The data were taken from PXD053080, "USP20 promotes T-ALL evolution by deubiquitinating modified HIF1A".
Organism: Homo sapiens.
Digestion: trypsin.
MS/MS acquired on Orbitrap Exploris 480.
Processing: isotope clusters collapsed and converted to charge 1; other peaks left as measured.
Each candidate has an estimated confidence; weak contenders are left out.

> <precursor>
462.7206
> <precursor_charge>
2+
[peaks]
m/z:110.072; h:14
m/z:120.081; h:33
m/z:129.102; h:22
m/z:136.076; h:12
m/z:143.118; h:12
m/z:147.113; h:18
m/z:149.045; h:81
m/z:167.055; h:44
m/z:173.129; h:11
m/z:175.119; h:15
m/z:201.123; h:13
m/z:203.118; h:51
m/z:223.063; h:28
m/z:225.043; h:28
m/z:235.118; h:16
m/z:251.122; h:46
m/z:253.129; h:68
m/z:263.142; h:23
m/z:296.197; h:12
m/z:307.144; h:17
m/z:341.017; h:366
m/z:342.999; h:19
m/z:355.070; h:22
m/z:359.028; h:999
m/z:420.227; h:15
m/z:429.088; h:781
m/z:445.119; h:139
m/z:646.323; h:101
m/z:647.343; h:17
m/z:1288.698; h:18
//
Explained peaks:
147.113  y1
307.144  y2
420.227  y3
646.323  y5
129.102  y1-H2O
251.122  a2
120.081  Imm-F
Top hit: FMPEIC[Carbamidomethyl]K (85%); else none of these (15%)
Mods: carbamidomethylation on C6
Intensity explained: 8%
Bonds covered: 4 of 6
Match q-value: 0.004
Source protein: Zinc finger CCCH-type antiviral protein 1 (ZC3HAV1, Q7Z2W4)
Position in protein: 145-151
Taxon: Homo sapiens
Measured neutral mass: 923.427 Da
Peptide ends: one end was not made by the enzyme
Residues whose order the peaks leave open: F1-M2, P3-E4